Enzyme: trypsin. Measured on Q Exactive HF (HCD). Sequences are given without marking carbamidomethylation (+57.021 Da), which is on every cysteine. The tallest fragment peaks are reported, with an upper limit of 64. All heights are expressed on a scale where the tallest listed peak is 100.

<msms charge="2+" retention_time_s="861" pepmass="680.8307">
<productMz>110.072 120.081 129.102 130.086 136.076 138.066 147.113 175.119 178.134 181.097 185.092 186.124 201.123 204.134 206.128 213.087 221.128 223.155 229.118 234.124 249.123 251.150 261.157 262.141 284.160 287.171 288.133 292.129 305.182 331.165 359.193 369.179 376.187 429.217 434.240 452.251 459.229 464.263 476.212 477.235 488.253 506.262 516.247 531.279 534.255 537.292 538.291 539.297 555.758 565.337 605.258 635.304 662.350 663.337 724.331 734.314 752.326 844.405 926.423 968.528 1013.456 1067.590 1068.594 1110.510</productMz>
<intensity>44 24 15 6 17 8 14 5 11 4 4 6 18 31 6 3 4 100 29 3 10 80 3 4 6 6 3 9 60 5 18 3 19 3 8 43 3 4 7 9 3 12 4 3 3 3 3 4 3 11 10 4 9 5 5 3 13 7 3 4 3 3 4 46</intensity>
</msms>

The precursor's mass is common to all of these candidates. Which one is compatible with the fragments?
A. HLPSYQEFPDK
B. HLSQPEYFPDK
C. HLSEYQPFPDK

Answer: A (HLPSYQEFPDK).

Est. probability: 0.99
What each peak is:
147.113	y1
262.141	y2
359.193	y3
506.262	y4
635.304	y5
926.423	y7
1013.456	y8
1110.510	y9
555.758	y9++
251.150	b2
129.102	y1-H2O
130.086	y1-NH3
488.253	y4-H2O
223.155	a2
185.092	internal PS
213.087	internal PD
292.129	internal YQ
476.212	internal PSYQ
605.258	internal PSYQE
752.326	internal PSYQEF
110.072	imm H
120.081	imm F
136.076	imm Y